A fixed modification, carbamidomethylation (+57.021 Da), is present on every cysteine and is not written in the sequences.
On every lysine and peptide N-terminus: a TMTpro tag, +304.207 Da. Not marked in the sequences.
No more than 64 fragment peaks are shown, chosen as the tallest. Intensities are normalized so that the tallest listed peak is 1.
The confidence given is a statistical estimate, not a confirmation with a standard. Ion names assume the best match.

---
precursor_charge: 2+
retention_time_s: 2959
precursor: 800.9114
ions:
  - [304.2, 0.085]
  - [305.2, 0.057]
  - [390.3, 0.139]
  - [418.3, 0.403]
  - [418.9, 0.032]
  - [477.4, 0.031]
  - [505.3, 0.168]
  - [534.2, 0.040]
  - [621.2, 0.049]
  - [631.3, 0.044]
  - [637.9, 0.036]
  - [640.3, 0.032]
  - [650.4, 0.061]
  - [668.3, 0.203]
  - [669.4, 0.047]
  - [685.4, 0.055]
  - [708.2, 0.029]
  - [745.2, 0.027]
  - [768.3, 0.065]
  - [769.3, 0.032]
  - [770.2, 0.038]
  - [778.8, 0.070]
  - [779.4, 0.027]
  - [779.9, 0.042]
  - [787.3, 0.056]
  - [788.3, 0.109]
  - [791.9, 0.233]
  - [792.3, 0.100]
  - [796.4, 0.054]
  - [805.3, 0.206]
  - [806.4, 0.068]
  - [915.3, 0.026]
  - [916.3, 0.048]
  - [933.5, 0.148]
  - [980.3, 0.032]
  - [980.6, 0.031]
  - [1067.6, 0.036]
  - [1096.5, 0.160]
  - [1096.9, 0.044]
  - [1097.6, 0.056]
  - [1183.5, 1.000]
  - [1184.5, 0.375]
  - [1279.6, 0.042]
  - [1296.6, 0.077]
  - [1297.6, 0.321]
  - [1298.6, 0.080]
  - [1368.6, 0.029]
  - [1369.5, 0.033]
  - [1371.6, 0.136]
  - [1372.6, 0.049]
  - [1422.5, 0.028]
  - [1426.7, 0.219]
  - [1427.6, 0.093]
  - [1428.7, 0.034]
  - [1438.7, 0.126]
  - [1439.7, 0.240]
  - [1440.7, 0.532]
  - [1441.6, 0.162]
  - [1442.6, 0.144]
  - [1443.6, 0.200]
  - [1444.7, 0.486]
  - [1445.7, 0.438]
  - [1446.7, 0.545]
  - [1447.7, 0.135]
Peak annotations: y2 +ER 304.2, y4 +TE 534.2, y5 +S 621.2, y6 +S 708.2, y7 +P 805.3, y8 +Q 933.5, y9 +Y 1096.5, y10 +S 1183.5, b1 +I 418.3, b2 +S 505.3, b3 +Y 668.3, b4 +Q 796.4, b6 +PS 980.6, b7 +S 1067.6, b9 +TE 1297.6, b10 +E 1426.7, y7-H2O 787.3, y7-NH3 788.3, y8-H2O 915.3, y8-NH3 916.3, b3-H2O 650.4, b4-NH3 779.4, b9-H2O 1279.6, a1 390.3, a2 477.4, a3 640.3, parent-H2O^2+ 791.9, b3 iso1 669.4, y7 iso1 806.4, y10 iso1 1184.5, b9 iso1 1298.6, b10 iso1 1427.6
Putative IDs:
* ISYQPSSTEER (0.99)
Calculated monoisotopic mass: 1599.8065 Da
Intensity explained: 53%
Bond coverage: 9 of 10
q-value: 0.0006
Precursor neutral mass: 1599.808 Da
Residues whose order the peaks leave open: T8-E9

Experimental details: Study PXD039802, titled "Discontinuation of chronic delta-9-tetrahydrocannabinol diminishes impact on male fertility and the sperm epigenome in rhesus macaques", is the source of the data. This one is from Macaca mulatta. Sample details: run type: fraction series; material: seminal fluid; mixed conditions: pre-THC, moderate THC, heavy THC and post-discontinuation samples plus pooled reference. Protease used: trypsin. These spectra were measured on Orbitrap Fusion. The fragment scans are low resolution (about ±0.5 m/z).